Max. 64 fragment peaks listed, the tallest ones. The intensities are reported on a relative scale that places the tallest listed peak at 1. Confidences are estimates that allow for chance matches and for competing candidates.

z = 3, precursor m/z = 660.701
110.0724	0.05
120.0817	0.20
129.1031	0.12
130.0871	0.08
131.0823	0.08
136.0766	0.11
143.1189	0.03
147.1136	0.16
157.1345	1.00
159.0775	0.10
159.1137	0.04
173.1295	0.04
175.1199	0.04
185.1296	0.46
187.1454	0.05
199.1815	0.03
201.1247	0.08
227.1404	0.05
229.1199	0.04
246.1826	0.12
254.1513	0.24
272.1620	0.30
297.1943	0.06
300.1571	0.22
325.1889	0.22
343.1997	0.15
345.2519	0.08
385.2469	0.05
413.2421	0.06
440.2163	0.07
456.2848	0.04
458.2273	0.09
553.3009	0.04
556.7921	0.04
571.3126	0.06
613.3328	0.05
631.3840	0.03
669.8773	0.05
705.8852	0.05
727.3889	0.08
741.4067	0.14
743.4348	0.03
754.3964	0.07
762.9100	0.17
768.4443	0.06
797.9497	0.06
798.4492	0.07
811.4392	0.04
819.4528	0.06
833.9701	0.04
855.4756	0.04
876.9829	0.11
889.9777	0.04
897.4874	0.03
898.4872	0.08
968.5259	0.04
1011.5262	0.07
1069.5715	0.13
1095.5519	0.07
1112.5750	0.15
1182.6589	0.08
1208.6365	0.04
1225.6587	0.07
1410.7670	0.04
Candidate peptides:
#1 ALSAIADLLTNEHER[Deamidated]VVK - very likely
#2 ALSAIADLLTN[Deamidated]EHERVVK - long shot
Localization is not certain.
Modified residues: citrullination on R15
Chemical formula: C86H146N24O29
Calculated mass: 1979.0688 Da
Explained intensity: 75%
Bonds covered: 15 of 17
Peak assignments, taking the likeliest candidate:
m/z 147.1136: y1
m/z 246.1826: y2
m/z 345.2519: y3
m/z 173.1295: y3(2+)
m/z 631.3840: y5
m/z 768.4443: y6
m/z 897.4874: y7
m/z 1011.5262: y8
m/z 1112.5750: y9
m/z 556.7921: y9(2+)
m/z 1225.6587: y10
m/z 613.3328: y10(2+)
m/z 669.8773: y11(2+)
m/z 727.3889: y12(2+)
m/z 762.9100: y13(2+)
m/z 819.4528: y14(2+)
m/z 898.4872: y16(2+)
m/z 185.1296: b2
m/z 272.1620: b3
m/z 343.1997: b4
m/z 456.2848: b5
m/z 129.1031: y1-18
m/z 130.0871: y1-17
m/z 1095.5519: y9-17
m/z 1208.6365: y10-17
m/z 754.3964: y13-17(2+)
m/z 889.9777: y16-17(2+)
m/z 254.1513: b3-18
m/z 325.1889: b4-18
m/z 157.1345: a2
m/z 131.0823: int(SA-28)
m/z 159.0775: int(SA)
m/z 201.1247: int(LS)
m/z 229.1199: int(DL)
m/z 300.1571: int(IAD)
m/z 385.2469: int(LSAI)
m/z 413.2421: int(IADL)
m/z 458.2273: int(LTNE)
m/z 110.0724: imm. H

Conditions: The sample originates from Homo sapiens. Experimental condition: material: saliva; clinical group: healthy; fraction: 8. Digestion: trypsin. Fragmentation: HCD.